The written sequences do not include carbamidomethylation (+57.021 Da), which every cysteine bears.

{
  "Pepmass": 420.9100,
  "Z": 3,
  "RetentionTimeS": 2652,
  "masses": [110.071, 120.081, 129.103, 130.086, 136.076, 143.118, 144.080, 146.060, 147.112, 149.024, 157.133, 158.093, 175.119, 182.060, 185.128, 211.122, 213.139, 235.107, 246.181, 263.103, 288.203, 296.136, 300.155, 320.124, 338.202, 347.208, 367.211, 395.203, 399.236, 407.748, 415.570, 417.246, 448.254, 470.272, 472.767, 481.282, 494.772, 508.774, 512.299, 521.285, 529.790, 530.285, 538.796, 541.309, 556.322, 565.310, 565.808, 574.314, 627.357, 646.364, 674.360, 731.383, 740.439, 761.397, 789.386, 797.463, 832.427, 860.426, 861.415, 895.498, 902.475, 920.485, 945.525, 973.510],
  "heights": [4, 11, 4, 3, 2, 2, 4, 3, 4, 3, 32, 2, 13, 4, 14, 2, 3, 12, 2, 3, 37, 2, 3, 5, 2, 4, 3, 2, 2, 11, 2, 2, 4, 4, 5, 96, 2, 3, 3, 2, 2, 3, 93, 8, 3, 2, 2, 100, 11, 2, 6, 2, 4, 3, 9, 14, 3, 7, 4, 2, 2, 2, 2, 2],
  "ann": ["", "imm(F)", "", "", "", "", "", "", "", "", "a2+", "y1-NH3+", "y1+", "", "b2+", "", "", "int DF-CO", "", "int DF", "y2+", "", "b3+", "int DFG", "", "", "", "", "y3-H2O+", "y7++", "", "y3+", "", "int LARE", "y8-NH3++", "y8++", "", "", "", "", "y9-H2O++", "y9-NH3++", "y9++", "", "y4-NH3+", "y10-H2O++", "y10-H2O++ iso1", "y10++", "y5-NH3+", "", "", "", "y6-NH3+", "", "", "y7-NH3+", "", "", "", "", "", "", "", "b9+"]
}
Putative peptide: IADFGLAREIR
Match confidence: 45%
Next best: IADFGLARELR, probability 45%
I/L variants: identical fragment masses.
Observed mass: 1259.708 Da

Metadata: organism=Homo sapiens. The digest was prepared with trypsin. The fragmentation method was HCD.